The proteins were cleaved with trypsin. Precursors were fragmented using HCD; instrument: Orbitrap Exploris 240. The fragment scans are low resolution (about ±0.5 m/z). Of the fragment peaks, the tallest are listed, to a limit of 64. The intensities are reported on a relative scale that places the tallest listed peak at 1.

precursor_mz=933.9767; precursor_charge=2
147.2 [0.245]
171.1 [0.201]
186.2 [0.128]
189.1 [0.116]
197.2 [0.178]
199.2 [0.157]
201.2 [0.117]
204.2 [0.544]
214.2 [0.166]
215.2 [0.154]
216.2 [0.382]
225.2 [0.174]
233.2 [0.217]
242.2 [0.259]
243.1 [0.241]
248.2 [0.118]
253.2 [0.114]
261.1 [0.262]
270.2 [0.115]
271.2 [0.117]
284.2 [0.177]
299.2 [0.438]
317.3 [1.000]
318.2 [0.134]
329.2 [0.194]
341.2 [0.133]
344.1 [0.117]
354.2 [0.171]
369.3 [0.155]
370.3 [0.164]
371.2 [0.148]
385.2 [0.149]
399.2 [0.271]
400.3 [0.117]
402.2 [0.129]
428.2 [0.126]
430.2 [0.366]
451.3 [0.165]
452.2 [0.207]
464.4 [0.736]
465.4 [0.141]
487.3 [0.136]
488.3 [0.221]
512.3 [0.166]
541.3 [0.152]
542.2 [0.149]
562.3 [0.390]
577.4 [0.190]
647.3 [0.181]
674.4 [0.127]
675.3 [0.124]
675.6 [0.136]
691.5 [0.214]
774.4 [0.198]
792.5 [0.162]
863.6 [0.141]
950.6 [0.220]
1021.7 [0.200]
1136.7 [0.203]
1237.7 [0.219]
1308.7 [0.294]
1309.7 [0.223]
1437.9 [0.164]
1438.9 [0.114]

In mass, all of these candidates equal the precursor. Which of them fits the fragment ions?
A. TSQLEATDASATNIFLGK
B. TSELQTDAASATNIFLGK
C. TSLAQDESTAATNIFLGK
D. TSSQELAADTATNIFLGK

TSQLEATDASATNIFLGK, candidate A.

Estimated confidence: 99%
Annotated peaks: y1 at 147.2; y2 at 204.2; y4 at 464.4; y5 at 577.4; y6 at 691.5; y7 at 792.5; y8 at 863.6; y9 at 950.6; y10 at 1021.7; y11 at 1136.7; y12 at 1237.7; y13 at 1308.7; y14 at 1437.9; b2 at 189.1; b4 at 430.2; y2-H2O at 186.2; b2-H2O at 171.1; b5-H2O at 541.3; a4 at 402.2; b3-H2O or y3-H2O at 299.2; y3 or b3 at 317.3; y4+i at 465.4; y13+i at 1309.7; y14+i at 1438.9